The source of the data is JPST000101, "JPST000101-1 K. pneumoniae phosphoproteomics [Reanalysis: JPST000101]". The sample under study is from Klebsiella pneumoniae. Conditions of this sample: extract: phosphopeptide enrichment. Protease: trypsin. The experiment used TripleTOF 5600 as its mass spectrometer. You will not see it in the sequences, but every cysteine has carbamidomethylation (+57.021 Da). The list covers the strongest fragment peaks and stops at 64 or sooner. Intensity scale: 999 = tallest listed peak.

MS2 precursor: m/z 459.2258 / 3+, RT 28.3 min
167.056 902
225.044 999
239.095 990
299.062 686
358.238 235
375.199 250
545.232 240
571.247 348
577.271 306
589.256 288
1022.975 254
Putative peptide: RDDTTPLAMGGNK
Match probability: 90%
Modifications: none; Formula: C55H94N18O21S; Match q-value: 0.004; From protein: D-cysteine desulfhydrase (dcyD, A6TB69); Position in protein: 39-51; Species: Klebsiella pneumoniae; Neutral mass: 1374.656 Da; Stretches of unproven order: R1-T5, P6-L7, A8-M9, G10-K13
Assignments:
375.199 y4+
571.247 b5-H2O+
577.271 y6+
589.256 b5+